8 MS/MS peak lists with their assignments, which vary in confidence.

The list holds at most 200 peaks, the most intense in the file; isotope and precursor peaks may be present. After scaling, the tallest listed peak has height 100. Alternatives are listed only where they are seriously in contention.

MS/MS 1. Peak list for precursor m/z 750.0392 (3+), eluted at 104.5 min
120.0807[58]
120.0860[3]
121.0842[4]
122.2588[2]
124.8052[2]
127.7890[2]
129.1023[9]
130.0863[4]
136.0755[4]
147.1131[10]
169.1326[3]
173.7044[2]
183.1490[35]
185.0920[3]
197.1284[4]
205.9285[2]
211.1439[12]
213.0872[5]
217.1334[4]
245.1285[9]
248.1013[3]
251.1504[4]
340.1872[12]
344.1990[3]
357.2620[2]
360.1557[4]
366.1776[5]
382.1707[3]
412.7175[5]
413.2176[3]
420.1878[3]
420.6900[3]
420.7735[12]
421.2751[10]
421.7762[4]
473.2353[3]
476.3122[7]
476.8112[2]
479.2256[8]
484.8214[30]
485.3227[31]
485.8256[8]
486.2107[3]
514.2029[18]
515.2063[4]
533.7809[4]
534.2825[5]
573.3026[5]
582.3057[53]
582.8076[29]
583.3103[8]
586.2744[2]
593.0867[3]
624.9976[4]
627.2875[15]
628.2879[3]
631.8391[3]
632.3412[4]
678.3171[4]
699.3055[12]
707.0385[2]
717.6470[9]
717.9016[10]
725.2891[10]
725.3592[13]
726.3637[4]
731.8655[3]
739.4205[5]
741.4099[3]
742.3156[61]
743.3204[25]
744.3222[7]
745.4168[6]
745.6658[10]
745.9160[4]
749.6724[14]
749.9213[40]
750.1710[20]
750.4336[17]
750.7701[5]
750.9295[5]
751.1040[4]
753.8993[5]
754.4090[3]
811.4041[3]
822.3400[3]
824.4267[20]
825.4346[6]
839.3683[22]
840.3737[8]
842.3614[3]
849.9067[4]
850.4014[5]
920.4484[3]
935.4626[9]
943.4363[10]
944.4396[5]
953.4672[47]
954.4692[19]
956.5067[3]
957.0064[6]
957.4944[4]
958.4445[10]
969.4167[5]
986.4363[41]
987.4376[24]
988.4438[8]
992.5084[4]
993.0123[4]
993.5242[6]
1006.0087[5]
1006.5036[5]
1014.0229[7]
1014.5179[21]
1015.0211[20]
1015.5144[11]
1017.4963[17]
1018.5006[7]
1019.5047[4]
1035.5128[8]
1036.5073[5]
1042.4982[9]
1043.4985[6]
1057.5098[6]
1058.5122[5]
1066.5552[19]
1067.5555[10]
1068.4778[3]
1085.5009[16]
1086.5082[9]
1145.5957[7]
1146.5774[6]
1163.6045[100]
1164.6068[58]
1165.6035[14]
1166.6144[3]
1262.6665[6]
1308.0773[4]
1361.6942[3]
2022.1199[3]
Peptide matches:
1. [Carbamyl]-GFEHLDPFVPIEVGRYSDK	fairly high
Molecular formula: C103H150N26O31
Calculated mass: 2247.0960 Da
Neutral mass: 2247.096 Da
Ion assignments:
m/z 147.1131: y1
m/z 725.3592: y6
m/z 824.4267: y7
m/z 412.7175: y7^2
m/z 953.4672: y8
m/z 1066.5552: y9
m/z 533.7809: y9^2
m/z 1163.6045: y10
m/z 582.3057: y10^2
m/z 1262.6665: y11
m/z 631.8391: y11^2
m/z 753.8993: y13^2
m/z 248.1013: b2
m/z 514.2029: b4
m/z 627.2875: b5
m/z 742.3156: b6
m/z 839.3683: b7
m/z 420.1878: b7^2
m/z 986.4363: b8
m/z 1085.5009: b9
m/z 129.1023: y1-18
m/z 130.0863: y1-17
m/z 935.4626: y8-18
m/z 1145.5957: y10-18
m/z 1146.5774: y10-17
m/z 573.3026: y10-18^2
m/z 1042.4982: b18-18^2
m/z 486.2107: a4
m/z 958.4445: a8
m/z 1057.5098: a9
m/z 169.1326: int VP-28
m/z 183.1490: int PI-28
m/z 185.0920: int DP-28
m/z 197.1284: int VP
m/z 211.1439: int PI
m/z 213.0872: int DP
m/z 217.1334: int PF-28
m/z 245.1285: int PF
m/z 251.1504: int HL
m/z 340.1872: int PIE
m/z 344.1990: int PFV
m/z 360.1557: int DPF
m/z 366.1776: int HLD
m/z 473.2353: int LDPF
m/z 120.0807: immonium F
m/z 136.0755: immonium Y
m/z 121.0842: immonium F 13C
m/z 413.2176: y7^2 13C
m/z 420.6900: b7^2 13C
m/z 515.2063: b4 13C
m/z 534.2825: y9^2 13C
m/z 582.8076: y10^2 13C
m/z 583.3103: y10^2 13C2
m/z 628.2879: b5 13C
m/z 632.3412: y11^2 13C
m/z 726.3637: y6 13C
m/z 743.3204: b6 13C
m/z 744.3222: b6 13C2
m/z 825.4346: y7 13C
m/z 840.3737: b7 13C
m/z 954.4692: y8 13C
m/z 987.4376: b8 13C
m/z 988.4438: b8 13C2
m/z 1058.5122: a9 13C
m/z 1067.5555: y9 13C
m/z 1086.5082: b9 13C
m/z 1164.6068: y10 13C
m/z 1165.6035: y10 13C2
m/z 1166.6144: y10 13C3

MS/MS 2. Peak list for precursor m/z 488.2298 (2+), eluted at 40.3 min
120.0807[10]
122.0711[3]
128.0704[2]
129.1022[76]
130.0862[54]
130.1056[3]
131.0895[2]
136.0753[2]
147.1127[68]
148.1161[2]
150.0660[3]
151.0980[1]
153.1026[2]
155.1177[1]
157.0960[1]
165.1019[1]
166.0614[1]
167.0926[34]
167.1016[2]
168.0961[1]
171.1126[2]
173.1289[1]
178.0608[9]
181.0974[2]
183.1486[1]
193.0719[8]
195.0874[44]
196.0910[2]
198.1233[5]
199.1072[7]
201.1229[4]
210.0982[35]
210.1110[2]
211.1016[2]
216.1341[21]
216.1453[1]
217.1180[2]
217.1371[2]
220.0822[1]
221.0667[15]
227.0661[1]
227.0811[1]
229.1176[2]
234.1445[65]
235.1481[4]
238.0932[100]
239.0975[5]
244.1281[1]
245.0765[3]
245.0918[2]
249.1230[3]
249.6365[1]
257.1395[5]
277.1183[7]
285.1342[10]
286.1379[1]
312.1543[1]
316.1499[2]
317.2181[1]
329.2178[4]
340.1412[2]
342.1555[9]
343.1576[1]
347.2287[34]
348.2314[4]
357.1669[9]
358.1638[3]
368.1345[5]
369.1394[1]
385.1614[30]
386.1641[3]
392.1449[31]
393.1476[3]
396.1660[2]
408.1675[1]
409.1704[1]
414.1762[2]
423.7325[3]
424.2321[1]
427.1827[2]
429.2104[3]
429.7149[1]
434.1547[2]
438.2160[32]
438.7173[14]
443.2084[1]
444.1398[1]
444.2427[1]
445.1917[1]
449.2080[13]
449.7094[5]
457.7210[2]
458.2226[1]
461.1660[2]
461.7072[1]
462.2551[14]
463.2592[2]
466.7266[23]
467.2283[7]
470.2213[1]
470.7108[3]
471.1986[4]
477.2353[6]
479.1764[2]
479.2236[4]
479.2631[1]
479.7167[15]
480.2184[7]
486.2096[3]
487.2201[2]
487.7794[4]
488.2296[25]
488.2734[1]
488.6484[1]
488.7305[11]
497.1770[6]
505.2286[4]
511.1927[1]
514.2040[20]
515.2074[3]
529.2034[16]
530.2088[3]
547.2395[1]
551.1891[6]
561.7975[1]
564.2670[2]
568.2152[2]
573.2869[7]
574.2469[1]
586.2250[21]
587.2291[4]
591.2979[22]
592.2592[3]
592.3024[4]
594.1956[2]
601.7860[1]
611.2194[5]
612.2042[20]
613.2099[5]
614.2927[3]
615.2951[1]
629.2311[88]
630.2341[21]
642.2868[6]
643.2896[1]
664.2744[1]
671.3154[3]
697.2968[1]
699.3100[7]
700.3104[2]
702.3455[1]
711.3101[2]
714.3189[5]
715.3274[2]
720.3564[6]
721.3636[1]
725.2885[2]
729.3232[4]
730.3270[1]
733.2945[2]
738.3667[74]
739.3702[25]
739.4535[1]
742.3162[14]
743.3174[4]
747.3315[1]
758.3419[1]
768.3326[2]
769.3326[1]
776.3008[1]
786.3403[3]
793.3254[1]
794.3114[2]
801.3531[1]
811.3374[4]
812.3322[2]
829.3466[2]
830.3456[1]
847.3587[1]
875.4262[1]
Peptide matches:
1. [Carbamyl]-GHFEDLSK	fairly high
Molecular formula: C42H62N12O15
Calculated mass: 974.4458 Da
Neutral mass: 974.445 Da
Ion assignments:
m/z 147.1127: y1
m/z 234.1445: y2
m/z 347.2287: y3
m/z 462.2551: y4
m/z 591.2979: y5
m/z 738.3667: y6
m/z 875.4262: y7
m/z 438.2160: y7^2
m/z 238.0932: b2
m/z 385.1614: b3
m/z 514.2040: b4
m/z 629.2311: b5
m/z 742.3162: b6
m/z 829.3466: b7
m/z 129.1022: y1-18
m/z 130.0862: y1-17
m/z 216.1341: y2-18
m/z 217.1180: y2-17
m/z 329.2178: y3-18
m/z 444.2427: y4-18
m/z 573.2869: y5-18
m/z 720.3564: y6-18
m/z 429.2104: y7-18^2
m/z 220.0822: b2-18
m/z 611.2194: b5-18
m/z 811.3374: b7-18
m/z 210.0982: a2
m/z 357.1669: a3
m/z 486.2096: a4
m/z 714.3189: a6
m/z 801.3531: a7
m/z 479.2236: precursor-18^2
m/z 479.7167: precursor-17^2
m/z 488.2296: precursor^2
m/z 173.1289: int LS-28
m/z 201.1229: int LS
m/z 227.0661: int ED-18
m/z 229.1176: int DL
m/z 245.0765: int ED
m/z 249.1230: int FE-28
m/z 257.1395: int HF-28
m/z 277.1183: int FE
m/z 285.1342: int HF
m/z 316.1499: int DLS
m/z 392.1449: int FED
m/z 396.1660: int HFE-18
m/z 414.1762: int HFE
m/z 445.1917: int EDLS
m/z 505.2286: int FEDL
m/z 529.2034: int HFED
m/z 120.0807: immonium F
m/z 130.1056: y1-18 13C
m/z 131.0895: y1-17 13C
m/z 148.1161: y1 13C
m/z 211.1016: a2 13C
m/z 217.1371: y2-18 13C
m/z 235.1481: y2 13C
m/z 239.0975: b2 13C
m/z 286.1379: int HF 13C
m/z 348.2314: y3 13C
m/z 386.1641: b3 13C
m/z 393.1476: int FED 13C
m/z 429.7149: y7-18^2 13C
m/z 438.7173: y7^2 13C
m/z 463.2592: y4 13C
m/z 480.2184: precursor-17^2 13C
m/z 488.7305: precursor^2 13C
m/z 515.2074: b4 13C
m/z 530.2088: int HFED 13C
m/z 592.3024: y5 13C
m/z 630.2341: b5 13C
m/z 715.3274: a6 13C
m/z 721.3636: y6-18 13C
m/z 739.3702: y6 13C
m/z 743.3174: b6 13C
m/z 830.3456: b7 13C

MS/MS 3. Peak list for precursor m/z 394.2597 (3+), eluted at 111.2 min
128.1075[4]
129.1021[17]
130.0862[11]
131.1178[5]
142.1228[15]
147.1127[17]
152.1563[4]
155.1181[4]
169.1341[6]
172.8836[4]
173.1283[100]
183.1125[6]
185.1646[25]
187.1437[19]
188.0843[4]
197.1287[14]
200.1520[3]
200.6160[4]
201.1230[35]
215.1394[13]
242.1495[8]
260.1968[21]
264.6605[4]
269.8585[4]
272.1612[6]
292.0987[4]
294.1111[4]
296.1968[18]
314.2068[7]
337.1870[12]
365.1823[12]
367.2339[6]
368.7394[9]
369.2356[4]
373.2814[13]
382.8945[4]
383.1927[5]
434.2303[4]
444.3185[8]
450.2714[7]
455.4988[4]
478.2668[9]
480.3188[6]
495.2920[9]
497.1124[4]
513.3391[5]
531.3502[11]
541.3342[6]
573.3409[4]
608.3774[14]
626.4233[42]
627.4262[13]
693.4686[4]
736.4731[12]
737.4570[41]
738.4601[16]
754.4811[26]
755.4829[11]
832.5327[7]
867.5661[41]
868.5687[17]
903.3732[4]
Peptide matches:
1. ITVLQLS[Dehydrated]ALLK	medium
Neutral mass: 1179.757 Da
Ion assignments:
m/z 147.1127: y1
m/z 260.1968: y2
m/z 373.2814: y3
m/z 187.1437: y3^2
m/z 444.3185: y4
m/z 513.3391: y5
m/z 626.4233: y6
m/z 754.4811: y7
m/z 867.5661: y8
m/z 215.1394: b2
m/z 314.2068: b3
m/z 737.4570: b7
m/z 129.1021: y1-18
m/z 130.0862: y1-17
m/z 736.4731: y7-18
m/z 368.7394: y7-18^2
m/z 369.2356: y7-17^2
m/z 197.1287: b2-18
m/z 296.1968: b3-18
m/z 155.1181: int LS[Dehydrated]-28
m/z 173.1283: int TV-28
m/z 183.1125: int LS[Dehydrated]
m/z 201.1230: int TV
m/z 242.1495: int LQ
m/z 367.2339: int LS[Dehydrated]AL
m/z 627.4262: y6 13C
m/z 738.4601: b7 13C
m/z 755.4829: y7 13C
m/z 868.5687: y8 13C

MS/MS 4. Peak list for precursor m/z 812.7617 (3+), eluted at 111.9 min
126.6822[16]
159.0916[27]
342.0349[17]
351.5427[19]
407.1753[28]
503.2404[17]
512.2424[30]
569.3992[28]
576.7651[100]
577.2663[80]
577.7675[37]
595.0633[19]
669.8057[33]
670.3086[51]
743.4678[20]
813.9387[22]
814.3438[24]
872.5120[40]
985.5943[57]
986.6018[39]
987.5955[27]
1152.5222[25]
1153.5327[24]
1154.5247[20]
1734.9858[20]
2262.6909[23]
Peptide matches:
1. [Carbamyl]-TSC[Carbamidomethyl]RHGAPIEWIIESSPVILK	very low
Neutral mass: 2435.263 Da
Ion assignments:
m/z 569.3992: y5
m/z 743.4678: y7
m/z 872.5120: y8
m/z 985.5943: y9
m/z 407.1753: b7^2
m/z 512.2424: b9^2
m/z 1152.5222: b10
m/z 576.7651: b10^2
m/z 669.8057: b11^2
m/z 503.2404: b9-18^2
m/z 159.0916: immonium W
m/z 577.2663: b10^2 13C
m/z 577.7675: b10^2 13C2
m/z 670.3086: b11^2 13C
m/z 986.6018: y9 13C
m/z 1153.5327: b10 13C

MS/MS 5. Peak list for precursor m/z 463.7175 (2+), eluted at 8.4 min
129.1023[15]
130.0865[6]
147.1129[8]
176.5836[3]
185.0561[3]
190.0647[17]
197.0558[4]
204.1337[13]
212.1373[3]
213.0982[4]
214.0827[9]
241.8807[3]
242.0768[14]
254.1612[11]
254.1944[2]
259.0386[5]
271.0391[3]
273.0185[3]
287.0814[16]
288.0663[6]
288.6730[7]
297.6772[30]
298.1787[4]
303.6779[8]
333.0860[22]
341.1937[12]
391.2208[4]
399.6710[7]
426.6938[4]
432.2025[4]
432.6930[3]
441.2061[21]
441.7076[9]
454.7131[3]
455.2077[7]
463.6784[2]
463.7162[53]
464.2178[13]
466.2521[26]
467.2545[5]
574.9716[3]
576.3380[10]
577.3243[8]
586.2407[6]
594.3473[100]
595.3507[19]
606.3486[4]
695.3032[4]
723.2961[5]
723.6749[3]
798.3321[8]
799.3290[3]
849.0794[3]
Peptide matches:
1. [Carbamidomethyl]-C[Carbamidomethyl]DPRHGK	low
Neutral mass: 925.420 Da
Ion assignments:
m/z 147.1129: y1
m/z 204.1337: y2
m/z 341.1937: y3
m/z 594.3473: y5
m/z 297.6772: y5^2
m/z 333.0860: b2
m/z 586.2407: b4
m/z 723.2961: b5
m/z 129.1023: y1-18
m/z 130.0865: y1-17
m/z 577.3243: y5-17
m/z 190.0647: a1
m/z 695.3032: a5
m/z 454.7131: precursor-18^2
m/z 455.2077: precursor-17^2
m/z 463.7162: precursor^2
m/z 254.1612: int PR
m/z 391.2208: int PRH
m/z 298.1787: y5^2 13C
m/z 464.2178: precursor^2 13C
m/z 595.3507: y5 13C

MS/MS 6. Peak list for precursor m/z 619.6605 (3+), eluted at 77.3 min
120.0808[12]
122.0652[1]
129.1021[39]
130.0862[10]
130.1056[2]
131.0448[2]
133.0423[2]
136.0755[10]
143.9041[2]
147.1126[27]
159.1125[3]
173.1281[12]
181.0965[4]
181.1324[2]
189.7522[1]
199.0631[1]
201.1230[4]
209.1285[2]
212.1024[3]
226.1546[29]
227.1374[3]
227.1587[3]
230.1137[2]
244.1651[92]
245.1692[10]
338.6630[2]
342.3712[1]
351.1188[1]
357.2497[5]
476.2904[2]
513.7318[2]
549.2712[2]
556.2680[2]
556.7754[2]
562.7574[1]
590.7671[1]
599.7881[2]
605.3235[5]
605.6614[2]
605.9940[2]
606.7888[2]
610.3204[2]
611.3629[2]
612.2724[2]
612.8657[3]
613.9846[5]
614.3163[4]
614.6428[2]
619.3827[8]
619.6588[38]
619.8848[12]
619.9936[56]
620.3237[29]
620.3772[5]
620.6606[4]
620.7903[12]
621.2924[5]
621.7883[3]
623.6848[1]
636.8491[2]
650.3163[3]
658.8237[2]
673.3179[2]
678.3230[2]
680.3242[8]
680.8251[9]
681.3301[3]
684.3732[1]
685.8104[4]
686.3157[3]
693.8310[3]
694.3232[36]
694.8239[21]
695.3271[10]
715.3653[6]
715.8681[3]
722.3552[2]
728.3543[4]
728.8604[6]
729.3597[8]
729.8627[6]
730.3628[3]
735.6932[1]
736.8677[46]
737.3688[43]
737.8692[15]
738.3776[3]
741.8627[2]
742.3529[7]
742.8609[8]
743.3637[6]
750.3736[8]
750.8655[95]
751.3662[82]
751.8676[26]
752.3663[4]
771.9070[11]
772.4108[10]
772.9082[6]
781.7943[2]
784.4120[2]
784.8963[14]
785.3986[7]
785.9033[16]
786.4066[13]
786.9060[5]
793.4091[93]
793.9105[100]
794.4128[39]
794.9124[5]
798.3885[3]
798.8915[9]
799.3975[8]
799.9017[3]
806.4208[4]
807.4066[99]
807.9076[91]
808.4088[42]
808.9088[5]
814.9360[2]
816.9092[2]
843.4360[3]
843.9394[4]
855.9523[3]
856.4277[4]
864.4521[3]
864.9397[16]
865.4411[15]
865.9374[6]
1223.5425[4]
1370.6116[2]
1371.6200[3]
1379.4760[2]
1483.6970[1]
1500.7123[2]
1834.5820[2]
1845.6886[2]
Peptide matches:
1. [Carbamyl]-SVYREYNREFLLPK	medium
Neutral mass: 1855.960 Da
Ion assignments:
m/z 147.1126: y1
m/z 244.1651: y2
m/z 357.2497: y3
m/z 131.0448: b1
m/z 230.1137: b2
m/z 678.3230: b5
m/z 556.2680: b8^2
m/z 694.3232: b10^2
m/z 1500.7123: b11
m/z 750.8655: b11^2
m/z 807.4066: b12^2
m/z 129.1021: y1-18
m/z 130.0862: y1-17
m/z 226.1546: y2-18
m/z 227.1374: y2-17
m/z 212.1024: b2-18
m/z 1223.5425: b9-17
m/z 612.2724: b9-17^2
m/z 1370.6116: b10-17
m/z 685.8104: b10-17^2
m/z 1483.6970: b11-17
m/z 741.8627: b11-18^2
m/z 742.3529: b11-17^2
m/z 798.8915: b12-17^2
m/z 613.9846: precursor-17^3
m/z 619.6588: precursor^3
m/z 120.0808: immonium F
m/z 136.0755: immonium Y
m/z 130.1056: y1-18 13C
m/z 227.1587: y2-18 13C
m/z 245.1692: y2 13C
m/z 614.3163: precursor-17^3 13C
m/z 619.9936: precursor^3 13C
m/z 620.3237: precursor^3 13C2
m/z 620.6606: precursor^3 13C3
m/z 686.3157: b10-17^2 13C
m/z 694.8239: b10^2 13C
m/z 695.3271: b10^2 13C2
m/z 742.8609: b11-17^2 13C
m/z 743.3637: b11-17^2 13C2
m/z 751.3662: b11^2 13C
m/z 751.8676: b11^2 13C2
m/z 752.3663: b11^2 13C3
m/z 799.3975: b12-17^2 13C
m/z 799.9017: b12-17^2 13C2
m/z 807.9076: b12^2 13C
m/z 808.4088: b12^2 13C2
m/z 808.9088: b12^2 13C3
m/z 1371.6200: b10-17 13C

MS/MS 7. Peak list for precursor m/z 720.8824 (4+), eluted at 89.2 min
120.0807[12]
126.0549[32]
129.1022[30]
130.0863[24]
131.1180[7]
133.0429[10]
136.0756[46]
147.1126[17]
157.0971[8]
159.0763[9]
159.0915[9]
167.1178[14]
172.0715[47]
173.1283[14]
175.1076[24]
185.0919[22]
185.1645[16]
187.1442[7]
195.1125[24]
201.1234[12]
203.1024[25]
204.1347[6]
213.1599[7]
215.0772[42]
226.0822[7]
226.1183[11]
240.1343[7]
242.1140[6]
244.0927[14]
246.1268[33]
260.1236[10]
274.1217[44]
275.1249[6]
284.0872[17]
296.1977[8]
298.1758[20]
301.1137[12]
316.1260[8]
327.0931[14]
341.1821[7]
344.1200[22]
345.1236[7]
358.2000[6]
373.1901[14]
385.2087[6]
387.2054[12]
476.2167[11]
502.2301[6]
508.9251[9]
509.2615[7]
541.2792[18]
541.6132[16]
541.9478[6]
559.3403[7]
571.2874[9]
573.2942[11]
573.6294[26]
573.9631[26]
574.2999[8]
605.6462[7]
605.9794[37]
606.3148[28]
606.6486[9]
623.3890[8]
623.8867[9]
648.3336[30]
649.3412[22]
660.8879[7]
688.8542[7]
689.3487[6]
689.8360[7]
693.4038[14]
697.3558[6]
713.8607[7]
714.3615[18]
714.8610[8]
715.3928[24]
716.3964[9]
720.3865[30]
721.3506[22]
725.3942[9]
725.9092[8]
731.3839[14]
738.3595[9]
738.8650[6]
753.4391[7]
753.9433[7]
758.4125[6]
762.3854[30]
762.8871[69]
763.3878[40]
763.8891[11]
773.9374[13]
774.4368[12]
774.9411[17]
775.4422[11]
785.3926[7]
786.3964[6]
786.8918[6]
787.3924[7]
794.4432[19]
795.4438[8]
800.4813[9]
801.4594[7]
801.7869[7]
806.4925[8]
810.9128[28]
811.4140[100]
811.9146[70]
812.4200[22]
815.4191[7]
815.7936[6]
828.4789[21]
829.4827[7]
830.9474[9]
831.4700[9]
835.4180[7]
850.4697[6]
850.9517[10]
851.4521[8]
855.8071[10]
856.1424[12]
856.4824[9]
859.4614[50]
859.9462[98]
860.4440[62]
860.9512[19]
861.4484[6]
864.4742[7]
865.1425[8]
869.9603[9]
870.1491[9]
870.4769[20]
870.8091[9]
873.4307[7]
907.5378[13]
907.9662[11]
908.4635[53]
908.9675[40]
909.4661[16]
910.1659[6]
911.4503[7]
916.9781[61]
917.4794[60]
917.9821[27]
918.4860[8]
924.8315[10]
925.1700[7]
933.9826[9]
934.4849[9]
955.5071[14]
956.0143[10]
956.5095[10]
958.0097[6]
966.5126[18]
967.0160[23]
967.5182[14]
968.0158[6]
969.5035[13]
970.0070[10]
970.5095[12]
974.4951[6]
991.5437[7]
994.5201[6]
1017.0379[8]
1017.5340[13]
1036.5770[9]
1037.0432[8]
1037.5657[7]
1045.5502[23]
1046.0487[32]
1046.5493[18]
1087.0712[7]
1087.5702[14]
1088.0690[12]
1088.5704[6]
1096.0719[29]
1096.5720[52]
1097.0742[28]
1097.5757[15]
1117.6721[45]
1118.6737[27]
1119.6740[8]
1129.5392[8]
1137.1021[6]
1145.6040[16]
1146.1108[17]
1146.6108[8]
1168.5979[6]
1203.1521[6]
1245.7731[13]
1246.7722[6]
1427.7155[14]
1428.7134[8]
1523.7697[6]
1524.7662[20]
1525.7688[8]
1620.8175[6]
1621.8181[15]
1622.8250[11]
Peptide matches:
1. TTLC[Carbamidomethyl]LVTGTVDGNGEDKPLTLGRYIGK selected as M+2	high
Molecular formula: C124H208N34O42S
Calculated mass: 2877.4906 Da
Neutral mass: 2879.500 Da (M+2 peak)
Ion assignments:
m/z 147.1126: y1
m/z 204.1347: y2
m/z 693.4038: y6
m/z 806.4925: y7
m/z 907.5378: y8
m/z 1117.6721: y10
m/z 559.3403: y10^2
m/z 1245.7731: y11
m/z 623.3890: y11^2
m/z 773.9374: y14^2
m/z 830.9474: y15^2
m/z 859.4614: y16^2
m/z 916.9781: y17^2
m/z 966.5126: y18^2
m/z 1017.0379: y19^2
m/z 1045.5502: y20^2
m/z 1096.0719: y21^2
m/z 1145.6040: y22^2
m/z 203.1024: b2
m/z 476.2167: b4
m/z 129.1022: y1-18
m/z 130.0863: y1-17
m/z 850.9517: y16-17^2
m/z 907.9662: y17-18^2
m/z 908.4635: y17-17^2
m/z 1037.0432: y20-17^2
m/z 1087.0712: y21-18^2
m/z 1137.1021: y22-17^2
m/z 185.0919: b2-18
m/z 298.1758: b3-18
m/z 571.2874: b5-18
m/z 175.1076: a2
m/z 242.1140: int TGT-18
m/z 260.1236: int TGT
m/z 301.1137: int NGE
m/z 341.1821: int DKP
m/z 344.1200: int DGNG
m/z 373.1901: int C[Carbamidomethyl]LV
m/z 387.2054: int LC[Carbamidomethyl]L
m/z 133.0429: immonium C(cam)
m/z 136.0756: immonium Y
m/z 345.1236: int DGNG 13C
m/z 623.8867: y11^2 13C
m/z 774.4368: y14^2 13C
m/z 774.9411: y14^2 13C2
m/z 775.4422: y14^2 13C3
m/z 851.4521: y16-17^2 13C
m/z 908.9675: y17-17^2 13C
m/z 909.4661: y17-17^2 13C2
m/z 917.4794: y17^2 13C
m/z 917.9821: y17^2 13C2
m/z 918.4860: y17^2 13C3
m/z 967.0160: y18^2 13C
m/z 967.5182: y18^2 13C2
m/z 968.0158: y18^2 13C3
m/z 1017.5340: y19^2 13C
m/z 1046.0487: y20^2 13C
m/z 1046.5493: y20^2 13C2
m/z 1087.5702: y21-18^2 13C
m/z 1088.0690: y21-18^2 13C2
m/z 1088.5704: y21-18^2 13C3
m/z 1096.5720: y21^2 13C
m/z 1097.0742: y21^2 13C2
m/z 1097.5757: y21^2 13C3
m/z 1118.6737: y10 13C
m/z 1119.6740: y10 13C2
m/z 1146.1108: y22^2 13C
m/z 1146.6108: y22^2 13C2
m/z 1246.7722: y11 13C

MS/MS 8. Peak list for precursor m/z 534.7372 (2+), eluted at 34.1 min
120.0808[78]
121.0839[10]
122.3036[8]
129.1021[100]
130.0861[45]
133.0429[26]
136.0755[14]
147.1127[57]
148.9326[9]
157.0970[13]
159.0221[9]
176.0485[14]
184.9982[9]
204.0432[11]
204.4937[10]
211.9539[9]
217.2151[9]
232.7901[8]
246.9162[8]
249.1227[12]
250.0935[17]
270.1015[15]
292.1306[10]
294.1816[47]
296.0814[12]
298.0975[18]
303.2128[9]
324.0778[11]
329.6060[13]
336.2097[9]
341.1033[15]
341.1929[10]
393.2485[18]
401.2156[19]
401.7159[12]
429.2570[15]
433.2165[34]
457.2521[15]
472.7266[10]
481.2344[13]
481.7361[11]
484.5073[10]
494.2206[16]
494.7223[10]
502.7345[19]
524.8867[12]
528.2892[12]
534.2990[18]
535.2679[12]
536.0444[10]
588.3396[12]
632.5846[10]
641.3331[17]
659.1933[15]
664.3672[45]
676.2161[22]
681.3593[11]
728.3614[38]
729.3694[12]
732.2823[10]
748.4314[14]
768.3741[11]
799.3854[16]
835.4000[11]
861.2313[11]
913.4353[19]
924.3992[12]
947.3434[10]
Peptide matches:
1. [Carbamyl]-C[Carbamidomethyl]HSTM[Oxidation]VFK	fairly high
Molecular formula: C44H69N13O14S2
Calculated mass: 1067.4528 Da
Neutral mass: 1067.460 Da
Ion assignments:
m/z 147.1127: y1
m/z 294.1816: y2
m/z 393.2485: y3
m/z 641.3331: y5
m/z 728.3614: y6
m/z 433.2165: y7^2
m/z 204.0432: b1
m/z 341.1033: b2
m/z 676.2161: b5
m/z 129.1021: y1-18
m/z 130.0861: y1-17
m/z 664.3672: y6-64
m/z 401.2156: y7-64^2
m/z 329.6060: b5-18^2
m/z 176.0485: a1
m/z 502.7345: precursor-64^2
m/z 120.0808: immonium F
m/z 133.0429: immonium C(cam)
m/z 121.0839: immonium F 13C
m/z 401.7159: y7-64^2 13C
m/z 729.3694: y6 13C

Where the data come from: The specimen is from Trichoplusia ni. The protease here was trypsin. Fragmentation by HCD; spectra measured on Orbitrap Exploris 480.